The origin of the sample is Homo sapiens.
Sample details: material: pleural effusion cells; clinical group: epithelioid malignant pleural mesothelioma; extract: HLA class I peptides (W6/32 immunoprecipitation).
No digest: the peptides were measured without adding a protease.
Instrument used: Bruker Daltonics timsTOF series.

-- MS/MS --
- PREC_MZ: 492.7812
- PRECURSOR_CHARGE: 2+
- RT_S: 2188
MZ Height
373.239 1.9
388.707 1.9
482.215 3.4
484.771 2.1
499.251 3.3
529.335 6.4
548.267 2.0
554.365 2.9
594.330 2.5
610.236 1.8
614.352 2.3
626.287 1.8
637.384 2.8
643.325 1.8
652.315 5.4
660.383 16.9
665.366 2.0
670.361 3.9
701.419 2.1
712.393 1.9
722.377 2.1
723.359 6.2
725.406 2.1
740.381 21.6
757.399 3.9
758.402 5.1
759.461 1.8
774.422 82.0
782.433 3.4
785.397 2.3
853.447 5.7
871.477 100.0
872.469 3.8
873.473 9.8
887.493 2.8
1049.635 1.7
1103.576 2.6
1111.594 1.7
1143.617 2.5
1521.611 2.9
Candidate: LPNMRIGAL
Assignment confidence: almost certain
Modified residues: none
Molecular formula: C43H77N13O11S
Monoisotopic mass: 983.5586 Da
Precursor mass error: -10.9 ppm
Share of listed intensity explained: 69%
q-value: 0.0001
From protein: Tyrosine-protein kinase JAK2 (JAK2, O60674)
Position in protein: 822-830
Taxon: Homo sapiens
Measured neutral mass: 983.548 Da
Ion assignments: [(871.477, "y8+"), (774.422, "y7+"), (660.383, "y6+"), (529.335, "y5+"), (853.447, "b8+"), (757.399, "y7-NH3+"), (872.469, "y8+ iso1"), (782.433, "b7+"), (594.330, "b5-H2O+"), (725.406, "b6+"), (373.239, "y4+")]